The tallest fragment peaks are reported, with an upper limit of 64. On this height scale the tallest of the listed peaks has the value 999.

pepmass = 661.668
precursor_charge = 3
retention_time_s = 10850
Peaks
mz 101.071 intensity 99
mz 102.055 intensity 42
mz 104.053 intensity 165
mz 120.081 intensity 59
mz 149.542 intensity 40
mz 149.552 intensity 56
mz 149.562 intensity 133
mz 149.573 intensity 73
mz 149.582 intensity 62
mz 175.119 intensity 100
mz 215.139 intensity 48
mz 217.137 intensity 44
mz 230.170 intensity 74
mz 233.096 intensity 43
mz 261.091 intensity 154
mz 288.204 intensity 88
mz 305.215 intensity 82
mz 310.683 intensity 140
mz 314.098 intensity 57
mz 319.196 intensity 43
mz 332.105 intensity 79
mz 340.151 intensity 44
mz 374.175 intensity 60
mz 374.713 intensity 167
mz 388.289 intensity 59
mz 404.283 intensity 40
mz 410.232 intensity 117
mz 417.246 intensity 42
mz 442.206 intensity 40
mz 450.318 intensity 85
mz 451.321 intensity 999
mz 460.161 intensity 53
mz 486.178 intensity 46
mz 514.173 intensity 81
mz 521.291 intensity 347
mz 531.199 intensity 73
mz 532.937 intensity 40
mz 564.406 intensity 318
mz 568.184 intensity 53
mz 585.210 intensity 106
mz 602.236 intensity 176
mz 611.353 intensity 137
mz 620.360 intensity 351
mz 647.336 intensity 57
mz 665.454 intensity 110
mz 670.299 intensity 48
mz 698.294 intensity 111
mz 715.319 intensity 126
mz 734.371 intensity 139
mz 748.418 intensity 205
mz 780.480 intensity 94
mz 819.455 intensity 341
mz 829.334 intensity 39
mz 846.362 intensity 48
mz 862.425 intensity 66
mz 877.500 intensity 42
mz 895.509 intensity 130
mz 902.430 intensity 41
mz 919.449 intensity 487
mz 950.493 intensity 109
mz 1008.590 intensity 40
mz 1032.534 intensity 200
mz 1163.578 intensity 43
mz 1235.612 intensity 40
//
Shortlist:
* C[Carbamidomethyl]GNQAAIMELDDTLK[TMTpro] [0.99]
Chemical formula: C76[13C]7H140N20[15N]2O29S2
Theoretical neutral mass: 1981.9774 Da
Intensity explained: 40%
Bond coverage: 12 of 14
Neutral mass: 1981.982 Da
Order not shown by the fragments: C1-N3
Ions assigned:
y1 451.321
y2 564.406
b6 602.236
imm M 104.053
y5 895.509
b7 715.319
b7-NH3 698.294
y3 665.454
b6-NH3 585.210
imm Q 101.071
y4 780.480
intact tag 305.215
b5-NH3 514.173
b3 332.105
b5 531.199
internal-IME 374.175
b4 460.161
b8 846.362
imm E 102.055
y5-H2O 877.500
y6 1008.590
b8-NH3 829.334

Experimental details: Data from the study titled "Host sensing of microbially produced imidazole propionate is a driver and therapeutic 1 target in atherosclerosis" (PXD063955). Sample source (organism): Mus musculus. Digest: trypsin. Instrument used: Orbitrap Fusion. Fragmentation used: HCD.